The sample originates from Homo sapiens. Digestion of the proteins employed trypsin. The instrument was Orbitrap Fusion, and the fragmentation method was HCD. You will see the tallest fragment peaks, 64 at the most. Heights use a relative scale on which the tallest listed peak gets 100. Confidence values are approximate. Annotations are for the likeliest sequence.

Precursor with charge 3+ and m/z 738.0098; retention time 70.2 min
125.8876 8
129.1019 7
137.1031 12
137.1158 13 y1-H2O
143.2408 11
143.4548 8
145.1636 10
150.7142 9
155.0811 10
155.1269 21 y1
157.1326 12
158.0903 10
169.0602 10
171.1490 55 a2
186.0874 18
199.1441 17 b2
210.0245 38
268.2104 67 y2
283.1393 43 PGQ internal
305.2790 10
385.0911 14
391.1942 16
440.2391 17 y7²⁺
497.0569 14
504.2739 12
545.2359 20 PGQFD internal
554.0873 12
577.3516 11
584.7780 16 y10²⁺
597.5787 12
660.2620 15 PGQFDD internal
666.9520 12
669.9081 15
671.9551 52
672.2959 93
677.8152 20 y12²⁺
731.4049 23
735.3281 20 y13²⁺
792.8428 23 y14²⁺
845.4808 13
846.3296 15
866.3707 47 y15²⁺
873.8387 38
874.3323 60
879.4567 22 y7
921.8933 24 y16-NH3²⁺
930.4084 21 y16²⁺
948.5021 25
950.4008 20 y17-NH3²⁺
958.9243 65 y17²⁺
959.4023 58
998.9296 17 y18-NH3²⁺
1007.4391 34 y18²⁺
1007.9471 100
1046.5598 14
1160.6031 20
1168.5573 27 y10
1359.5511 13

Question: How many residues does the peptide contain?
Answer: Residues: 20.

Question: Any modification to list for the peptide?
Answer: Yes: a heavy SILAC label on R17 and a heavy SILAC label on K20.

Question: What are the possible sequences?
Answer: VVPGQFDDADSSDSENR[+10.0083]DLK[+8.0142]
ID confidence: firm, 99%
Other contenders: none

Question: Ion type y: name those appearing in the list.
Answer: y1, y2, y7, y10, y12, y13, y14, y15, y16, y17 and y18.

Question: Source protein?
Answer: Serine/threonine-protein kinase RIO1 (RIOK1, Q9BRS2), residues 11 to 30.

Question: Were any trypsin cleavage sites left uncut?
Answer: It has none.

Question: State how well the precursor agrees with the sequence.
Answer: The error is +1.3 ppm relative to the theoretical m/z of 738.0088.